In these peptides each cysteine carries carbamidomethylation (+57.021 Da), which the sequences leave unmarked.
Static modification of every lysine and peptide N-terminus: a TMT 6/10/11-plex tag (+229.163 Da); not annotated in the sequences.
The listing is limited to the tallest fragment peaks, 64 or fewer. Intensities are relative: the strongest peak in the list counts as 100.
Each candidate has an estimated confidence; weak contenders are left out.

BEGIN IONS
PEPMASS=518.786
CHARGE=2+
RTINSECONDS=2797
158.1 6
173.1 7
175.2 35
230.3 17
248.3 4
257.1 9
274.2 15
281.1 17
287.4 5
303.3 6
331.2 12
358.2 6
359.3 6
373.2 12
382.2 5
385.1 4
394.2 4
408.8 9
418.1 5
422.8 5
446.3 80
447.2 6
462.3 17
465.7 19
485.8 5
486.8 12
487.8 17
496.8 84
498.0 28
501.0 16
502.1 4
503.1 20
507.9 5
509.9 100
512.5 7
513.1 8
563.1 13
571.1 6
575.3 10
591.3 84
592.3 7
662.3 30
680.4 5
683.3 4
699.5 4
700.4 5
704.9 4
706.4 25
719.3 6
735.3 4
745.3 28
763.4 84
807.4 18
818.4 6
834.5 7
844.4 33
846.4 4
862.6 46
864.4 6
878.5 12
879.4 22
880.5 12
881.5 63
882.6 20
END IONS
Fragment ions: 175.2 y1+; 274.2 y2+; 446.3 y4+; 575.3 y5+; 706.4 y6+; 331.2 b1+; 462.3 b2+; 591.3 b3+; 662.3 b4+; 763.4 b5+; 862.6 b6+; 158.1 y1-NH3+; 257.1 y2-NH3+; 358.2 y3-NH3+; 303.3 a1+; 834.5 a6+; 509.9 precursor-H2O++; 447.2 y4+ iso1; 592.3 b3+ iso1
Candidate: TMEATVR
Probability: 0.99
Modifications: only the fixed ones; Chemical formula: C40[13C]4H78N11[15N]O14S; Theoretical neutral mass: 1035.5586 Da; Backbone bonds with an ion: 6 of 6; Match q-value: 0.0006; From protein: Dynein heavy chain 5 (PAPYR_5946, A0ABQ8UM14); Protein's organism: Paratrimastix pyriformis; Measured neutral mass: 1035.557 Da; Residues whose order the peaks leave open: none

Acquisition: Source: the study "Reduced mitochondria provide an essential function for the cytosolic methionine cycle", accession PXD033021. organism=Paratrimastix pyriformis. Recorded for this sample: material: cells; tmt channels: differential centrifugation subcellular fractions (LOPIT). Enzyme used for proteolysis: trypsin. Instrument used: Orbitrap Fusion. Fragmentation used: CID. Fragment tolerance: 0.5 m/z.